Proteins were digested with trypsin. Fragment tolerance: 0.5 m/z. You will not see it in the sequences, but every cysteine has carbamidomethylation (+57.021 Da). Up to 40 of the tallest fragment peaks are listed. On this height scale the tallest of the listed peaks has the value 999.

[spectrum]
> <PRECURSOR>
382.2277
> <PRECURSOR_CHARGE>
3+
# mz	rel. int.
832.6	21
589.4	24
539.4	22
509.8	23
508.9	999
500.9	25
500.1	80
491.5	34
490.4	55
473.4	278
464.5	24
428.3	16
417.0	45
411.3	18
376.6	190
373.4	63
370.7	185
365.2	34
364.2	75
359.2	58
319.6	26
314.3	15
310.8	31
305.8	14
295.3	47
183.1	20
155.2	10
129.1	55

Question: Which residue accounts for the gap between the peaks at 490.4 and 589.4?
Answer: The gap equals 99.0 and corresponds to valine (V), which has a residue mass of 99.1.

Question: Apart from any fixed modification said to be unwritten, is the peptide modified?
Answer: No, there is none to report.

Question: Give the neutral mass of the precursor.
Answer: 1143.661 Da, which is the difference m/z − 1.00728 multiplied by 3.

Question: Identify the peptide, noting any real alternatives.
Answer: KAIDKVQQSK
Confidence: confident
Could also be: n/a

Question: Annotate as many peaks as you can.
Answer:
mz,ion
508.9,y9++
473.4,y8++ or y4-NH3
376.6,prec-H2O+++
359.2,y6++
490.4,y4
417.0,y7++
589.4,y5
539.4,b5-NH3
832.6,y7
183.1,b2-NH3
428.3,b4

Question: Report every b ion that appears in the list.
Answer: b4.